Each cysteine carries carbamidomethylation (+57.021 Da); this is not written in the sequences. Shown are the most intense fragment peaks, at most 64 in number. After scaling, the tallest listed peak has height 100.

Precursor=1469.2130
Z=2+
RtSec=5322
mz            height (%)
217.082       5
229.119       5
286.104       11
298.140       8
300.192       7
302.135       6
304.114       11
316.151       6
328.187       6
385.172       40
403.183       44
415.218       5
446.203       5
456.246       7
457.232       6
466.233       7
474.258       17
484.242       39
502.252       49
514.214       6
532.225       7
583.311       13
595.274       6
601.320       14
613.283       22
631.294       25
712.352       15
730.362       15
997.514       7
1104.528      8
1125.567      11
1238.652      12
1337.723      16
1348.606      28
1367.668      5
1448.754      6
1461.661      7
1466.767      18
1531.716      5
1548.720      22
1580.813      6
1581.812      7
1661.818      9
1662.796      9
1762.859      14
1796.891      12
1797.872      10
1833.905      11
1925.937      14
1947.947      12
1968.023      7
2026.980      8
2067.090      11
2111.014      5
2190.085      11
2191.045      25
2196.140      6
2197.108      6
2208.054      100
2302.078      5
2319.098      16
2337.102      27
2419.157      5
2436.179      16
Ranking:
* VSDTVVEPYNATLSIHQLVENTDETY (high)
Precursor error: +6.4 ppm; Share of listed intensity explained: 75%; Bonds covered: 16 of 25; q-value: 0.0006; Source protein: Tubulin beta-3 chain (TUBB3, Q13509); Residues: 175-200; Taxon: Homo sapiens; Termini: one end was not made by the enzyme; Order taken from the database: V1-D3, H16-L18, N21-Y26
Peaks accounted for:
217.082  int DT
229.119  int VE
286.104  int SDT-H2O
298.140  int DTV-H2O
300.192  int TVV
302.135  b3
304.114  int SDT
316.151  int DTV
328.187  int VVE
385.172  b4-H2O
403.183  b4
415.218  int DTVV
446.203  int PYNA
456.246  int LVEN
474.258  a5
484.242  b5-H2O
502.252  b5
583.311  b6-H2O
601.320  b6
712.352  b7-H2O
730.362  b7
1104.528  b10
1348.606  y11
1367.668  y24-NH3++
1461.661  y12
1531.716  y13-NH3
1548.720  y13
1661.818  y14
1762.859  y15
1833.905  y16
1947.947  y17
1968.023  b18
2067.090  b19
2111.014  y18
2190.085  y19-H2O
2191.045  y19-NH3
2196.140  b20
2208.054  y19
2319.098  y20-H2O
2337.102  y20
2419.157  y21-NH3
2436.179  y21

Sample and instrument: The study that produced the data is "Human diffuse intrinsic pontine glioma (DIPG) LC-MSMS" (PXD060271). The sample comes from Homo sapiens. The digest was prepared with trypsin. Instrument: Q Exactive HF (fragmentation by HCD).